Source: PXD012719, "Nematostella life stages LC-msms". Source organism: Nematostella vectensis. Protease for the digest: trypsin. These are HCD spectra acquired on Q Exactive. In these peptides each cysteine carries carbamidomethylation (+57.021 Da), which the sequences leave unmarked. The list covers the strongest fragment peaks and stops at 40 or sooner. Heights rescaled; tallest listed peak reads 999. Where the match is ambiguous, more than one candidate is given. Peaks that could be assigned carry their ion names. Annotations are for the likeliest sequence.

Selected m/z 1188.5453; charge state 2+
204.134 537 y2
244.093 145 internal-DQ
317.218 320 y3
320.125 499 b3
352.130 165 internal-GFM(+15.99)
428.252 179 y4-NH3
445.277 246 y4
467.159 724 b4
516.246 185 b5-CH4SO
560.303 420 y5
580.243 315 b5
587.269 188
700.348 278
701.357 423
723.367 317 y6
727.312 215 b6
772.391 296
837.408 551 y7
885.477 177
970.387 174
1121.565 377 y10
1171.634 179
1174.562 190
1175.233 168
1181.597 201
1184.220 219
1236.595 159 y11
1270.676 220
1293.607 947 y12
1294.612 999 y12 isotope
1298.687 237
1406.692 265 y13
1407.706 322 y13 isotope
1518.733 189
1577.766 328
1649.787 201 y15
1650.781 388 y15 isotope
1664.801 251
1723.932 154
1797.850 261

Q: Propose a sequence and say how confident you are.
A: DGFM(+15.99)LFDQIGDGNINYDQIGK
Estimated confidence: high

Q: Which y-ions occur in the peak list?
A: y2, y3, y4, y5, y6, y7, y10, y11, y12, y13 and y15.